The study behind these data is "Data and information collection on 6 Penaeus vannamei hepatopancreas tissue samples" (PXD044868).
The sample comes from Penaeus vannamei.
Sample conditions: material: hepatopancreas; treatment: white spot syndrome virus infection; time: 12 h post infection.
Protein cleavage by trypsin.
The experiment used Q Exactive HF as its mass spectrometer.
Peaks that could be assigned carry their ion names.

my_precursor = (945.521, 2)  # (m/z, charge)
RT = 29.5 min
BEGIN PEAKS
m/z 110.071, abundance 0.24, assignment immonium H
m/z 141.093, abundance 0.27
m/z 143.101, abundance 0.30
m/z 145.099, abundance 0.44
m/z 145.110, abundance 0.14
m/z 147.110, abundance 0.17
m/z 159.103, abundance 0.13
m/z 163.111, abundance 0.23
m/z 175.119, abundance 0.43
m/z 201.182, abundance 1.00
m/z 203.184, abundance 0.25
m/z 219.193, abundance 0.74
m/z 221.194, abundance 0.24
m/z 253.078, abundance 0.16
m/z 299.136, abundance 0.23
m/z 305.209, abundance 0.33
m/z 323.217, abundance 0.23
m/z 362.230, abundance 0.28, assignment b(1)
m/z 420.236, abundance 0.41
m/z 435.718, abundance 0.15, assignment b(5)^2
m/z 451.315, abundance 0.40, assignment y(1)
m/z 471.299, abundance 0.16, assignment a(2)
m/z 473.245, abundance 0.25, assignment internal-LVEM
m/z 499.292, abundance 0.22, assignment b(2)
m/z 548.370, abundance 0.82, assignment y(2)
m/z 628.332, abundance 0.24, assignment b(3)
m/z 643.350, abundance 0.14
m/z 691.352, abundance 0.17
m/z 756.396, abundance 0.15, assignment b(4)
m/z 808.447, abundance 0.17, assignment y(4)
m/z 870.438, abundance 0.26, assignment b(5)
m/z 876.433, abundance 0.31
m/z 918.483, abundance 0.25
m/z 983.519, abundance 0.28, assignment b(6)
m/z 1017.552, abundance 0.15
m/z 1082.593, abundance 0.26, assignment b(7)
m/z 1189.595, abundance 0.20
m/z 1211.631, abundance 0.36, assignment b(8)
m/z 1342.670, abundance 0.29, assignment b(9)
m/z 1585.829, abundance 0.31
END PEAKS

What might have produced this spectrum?
[+304.2054]-GHEQNLVEMPK[+304.2054]
Reliability: 99%

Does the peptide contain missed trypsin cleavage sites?
None.